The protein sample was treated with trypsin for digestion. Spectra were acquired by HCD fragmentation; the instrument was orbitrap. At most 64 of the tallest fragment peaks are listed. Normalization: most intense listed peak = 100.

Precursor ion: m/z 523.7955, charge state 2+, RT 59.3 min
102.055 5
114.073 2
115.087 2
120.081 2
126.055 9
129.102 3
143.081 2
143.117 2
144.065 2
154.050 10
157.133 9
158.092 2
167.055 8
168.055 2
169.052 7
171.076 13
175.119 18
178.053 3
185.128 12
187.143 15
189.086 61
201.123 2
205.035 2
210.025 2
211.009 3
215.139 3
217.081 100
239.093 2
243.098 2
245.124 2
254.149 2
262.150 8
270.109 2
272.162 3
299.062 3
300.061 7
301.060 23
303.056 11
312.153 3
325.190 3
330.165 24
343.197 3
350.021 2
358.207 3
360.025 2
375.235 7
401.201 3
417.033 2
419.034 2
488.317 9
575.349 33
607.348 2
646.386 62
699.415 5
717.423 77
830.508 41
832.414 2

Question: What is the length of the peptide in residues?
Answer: Residue count: 10.

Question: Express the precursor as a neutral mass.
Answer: 1045.576 Da, which is the difference m/z − 1.00728 multiplied by 2.

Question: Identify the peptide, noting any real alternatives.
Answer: SELAASLLSR
Probability: 0.99
Lower-ranked matches: none

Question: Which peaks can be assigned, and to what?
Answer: 175.119 = y1; 262.150 = y2; 375.235 = y3; 488.317 = y4; 575.349 = y5; 646.386 = y6; 717.423 = y7; 830.508 = y8; 217.081 = b2; 330.165 = b3; 401.201 = b4; 158.092 = y1-17; 245.124 = y2-17; 358.207 = y3-17; 699.415 = y7-18; 312.153 = b3-18; 189.086 = a2; 115.087 = internal AA-28; 143.081 = internal AA; 157.133 = internal LA-28; 185.128 = internal LA; 201.123 = internal SL; 254.149 = internal ASL-18; 272.162 = internal ASL; 343.197 = internal LAAS; 102.055 = immonium E

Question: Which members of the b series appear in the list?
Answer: b2, b3 and b4.

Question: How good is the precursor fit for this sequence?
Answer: Theoretical m/z = 523.7957, thus error = -0.3 ppm.

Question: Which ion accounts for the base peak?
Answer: The identity of the m/z 217.081 peak is b2: the first 2 residues (SE), charge 1+.

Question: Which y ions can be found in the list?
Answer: y1, y2, y3, y4, y5, y6, y7 and y8.